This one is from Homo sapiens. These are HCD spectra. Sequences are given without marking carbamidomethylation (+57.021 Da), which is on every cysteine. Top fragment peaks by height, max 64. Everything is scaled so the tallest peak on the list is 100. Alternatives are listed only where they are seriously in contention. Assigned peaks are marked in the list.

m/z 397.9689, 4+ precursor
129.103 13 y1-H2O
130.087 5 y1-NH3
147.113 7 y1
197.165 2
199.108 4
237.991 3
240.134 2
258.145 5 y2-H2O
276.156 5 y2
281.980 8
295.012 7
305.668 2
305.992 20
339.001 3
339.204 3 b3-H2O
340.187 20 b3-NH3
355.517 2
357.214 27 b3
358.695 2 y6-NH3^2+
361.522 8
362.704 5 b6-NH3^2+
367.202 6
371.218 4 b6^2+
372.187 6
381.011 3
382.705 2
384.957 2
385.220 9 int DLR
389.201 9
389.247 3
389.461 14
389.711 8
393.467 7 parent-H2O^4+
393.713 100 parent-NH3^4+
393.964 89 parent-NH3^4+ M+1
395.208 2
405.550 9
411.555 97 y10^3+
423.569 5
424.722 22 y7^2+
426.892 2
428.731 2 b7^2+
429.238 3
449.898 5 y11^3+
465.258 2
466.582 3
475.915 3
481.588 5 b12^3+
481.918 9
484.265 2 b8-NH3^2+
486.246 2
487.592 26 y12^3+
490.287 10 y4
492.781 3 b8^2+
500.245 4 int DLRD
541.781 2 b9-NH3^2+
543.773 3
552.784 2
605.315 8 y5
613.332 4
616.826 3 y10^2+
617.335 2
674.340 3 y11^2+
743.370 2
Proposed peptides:
* KLDLRDDKDTIEK: high, 99%
Modified residues: none
Formula: C67H117N19O25
Matched intensity: 75%
Cleavages seen: 9 of 12
Order not shown by the fragments: L4-D6, T10-I11